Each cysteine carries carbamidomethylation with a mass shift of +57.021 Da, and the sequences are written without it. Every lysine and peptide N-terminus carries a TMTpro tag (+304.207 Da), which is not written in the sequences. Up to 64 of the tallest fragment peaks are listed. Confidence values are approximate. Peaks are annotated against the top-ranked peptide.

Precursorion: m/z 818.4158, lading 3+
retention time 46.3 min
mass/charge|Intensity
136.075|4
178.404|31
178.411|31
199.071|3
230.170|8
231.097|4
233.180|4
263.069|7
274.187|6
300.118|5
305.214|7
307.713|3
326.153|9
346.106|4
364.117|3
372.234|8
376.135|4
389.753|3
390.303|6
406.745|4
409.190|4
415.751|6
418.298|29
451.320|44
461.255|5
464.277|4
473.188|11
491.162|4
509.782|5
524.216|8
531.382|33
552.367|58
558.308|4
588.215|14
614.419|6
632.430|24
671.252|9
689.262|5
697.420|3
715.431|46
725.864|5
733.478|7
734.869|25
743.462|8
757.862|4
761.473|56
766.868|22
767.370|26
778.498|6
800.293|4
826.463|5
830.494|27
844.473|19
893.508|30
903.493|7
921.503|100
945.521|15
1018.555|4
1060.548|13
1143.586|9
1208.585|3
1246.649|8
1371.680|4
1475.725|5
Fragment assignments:
136.075: imm. Y
231.097: internal TE
263.069: internal M[+15.9949]D
305.214: intact tag
326.153: internal PPM
346.106: internal M[+15.9949]DT-H2O
364.117: internal M[+15.9949]DT
376.135: internal PMM[+15.9949]
390.303: a(1)
418.298: b(1)
451.320: y(1)
473.188: internal PPMM[+15.9949]
491.162: internal PMM[+15.9949]D
531.382: b(2)
552.367: y(2)
588.215: internal PPMM[+15.9949]D
614.419: b(3)-H2O
632.430: b(3)
689.262: internal PPMM[+15.9949]DT
697.420: y(3)-H2O
715.431: y(3)
733.478: a(4)
734.869: y(10)-CH4SO^2
743.462: b(4)-H2O
757.862: y(10)-H2O^2
761.473: b(4)
766.868: y(10)^2
767.370: y(10)^2 isotope
826.463: y(4)-H2O
844.473: y(4)
893.508: a(5)
903.493: b(5)-H2O
921.503: b(5)
945.521: y(5)
1018.555: b(6)
1060.548: y(6)
1143.586: y(7)-CH4SO
1246.649: b(8)
1371.680: y(9)-CH4SO
Candidates:
1) LLTECPPMM[+15.9949]DTEYTK: 90%
2) LLTECPPM[+15.9949]MDTEYTK: 10%
The fragments leave the site open.
Chemical formula: C94[13C]14H175N19[15N]4O34S3
Theoretical neutral mass: 2452.2185 Da
Precursor error: +2.9 ppm
Explained intensity: 77%
Protein match: Exportin-2 (CSE1L, P55060)
Species: Homo sapiens
Precursor neutral mass: 2452.226 Da
Order taken from the database: P7-M8

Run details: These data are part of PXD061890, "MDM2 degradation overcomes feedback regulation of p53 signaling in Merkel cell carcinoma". Biological source: Homo sapiens. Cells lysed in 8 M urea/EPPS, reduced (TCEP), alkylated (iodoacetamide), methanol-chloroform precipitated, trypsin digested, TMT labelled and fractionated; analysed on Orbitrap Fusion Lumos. The protein sample was treated with trypsin for digestion. Data were collected with HCD fragmentation on Orbitrap Fusion Lumos.